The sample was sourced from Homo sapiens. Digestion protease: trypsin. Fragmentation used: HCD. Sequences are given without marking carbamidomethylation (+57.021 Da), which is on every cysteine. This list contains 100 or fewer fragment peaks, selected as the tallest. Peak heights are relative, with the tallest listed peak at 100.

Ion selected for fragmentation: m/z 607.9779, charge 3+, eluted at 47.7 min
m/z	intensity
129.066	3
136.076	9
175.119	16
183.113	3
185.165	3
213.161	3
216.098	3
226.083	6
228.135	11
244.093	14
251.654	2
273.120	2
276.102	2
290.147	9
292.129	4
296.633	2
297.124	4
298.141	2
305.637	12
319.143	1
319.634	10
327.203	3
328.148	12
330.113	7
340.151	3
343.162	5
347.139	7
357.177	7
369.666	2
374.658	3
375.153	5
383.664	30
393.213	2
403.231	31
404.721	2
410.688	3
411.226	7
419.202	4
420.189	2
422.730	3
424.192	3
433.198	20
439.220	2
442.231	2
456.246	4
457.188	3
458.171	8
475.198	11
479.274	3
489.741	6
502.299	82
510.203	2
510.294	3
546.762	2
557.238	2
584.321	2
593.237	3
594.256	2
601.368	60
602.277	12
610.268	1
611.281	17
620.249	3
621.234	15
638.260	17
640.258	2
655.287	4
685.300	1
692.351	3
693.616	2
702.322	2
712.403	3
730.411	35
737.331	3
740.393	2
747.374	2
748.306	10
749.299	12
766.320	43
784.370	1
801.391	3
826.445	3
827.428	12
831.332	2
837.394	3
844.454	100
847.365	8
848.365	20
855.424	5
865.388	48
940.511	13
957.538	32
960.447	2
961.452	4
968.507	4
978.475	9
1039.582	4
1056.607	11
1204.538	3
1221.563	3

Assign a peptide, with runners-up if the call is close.
QAM(+15.99)QYQVLNEVVIDR
Match confidence: confident, 99%

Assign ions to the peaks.
175.12 is y1; 290.15 is y2; 403.23 is y3; 502.30 is y4; 251.65 is y4 2+; 601.37 is y5; 730.41 is y6; 844.45 is y7; 422.73 is y7 2+; 957.54 is y8; 479.27 is y8 2+; 1056.61 is y9; 347.14 is b3; 475.20 is b4; 638.26 is b5; 766.32 is b6; 865.39 is b7; 978.48 is b8; 1221.56 is b10; 273.12 is y2-NH3; 712.40 is y6-H2O; 826.45 is y7-H2O; 827.43 is y7-NH3; 940.51 is y8-NH3; 1039.58 is y9-NH3; 584.32 is y10-NH3 2+; 330.11 is b3-NH3; 457.19 is b4-H2O; 458.17 is b4-NH3; 620.25 is b5-H2O; 621.23 is b5-NH3; 702.32 is b6-CH4SO; 748.31 is b6-H2O; 749.30 is b6-NH3; 801.39 is b7-CH4SO; 848.37 is b7-NH3; 961.45 is b8-NH3; 1204.54 is b10-NH3; 319.14 is a3; 610.27 is a5; 837.39 is a7; 185.17 is int(VL-CO); 213.16 is int(VL); 216.10 is int(NE-CO); 226.08 is int(NE-H2O); 228.14 is int(QV); 244.09 is int(NE); 276.10 is int(M(+15.99)Q); 292.13 is int(QY); 327.20 is int(VLN); 343.16 is int(NEV); 357.18 is int(LNE); 420.19 is int(QYQ); 442.23 is int(NEVV); 456.25 is int(VLNE); 510.20 is int(AM(+15.99)QY); 136.08 is Imm-Y

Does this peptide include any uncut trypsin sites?
Zero missed sites.

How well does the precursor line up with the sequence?
Theory gives m/z 607.9770; the error is then +1.5 ppm.

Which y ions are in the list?
y1, y2, y3, y4, y5, y6, y7, y8 and y9.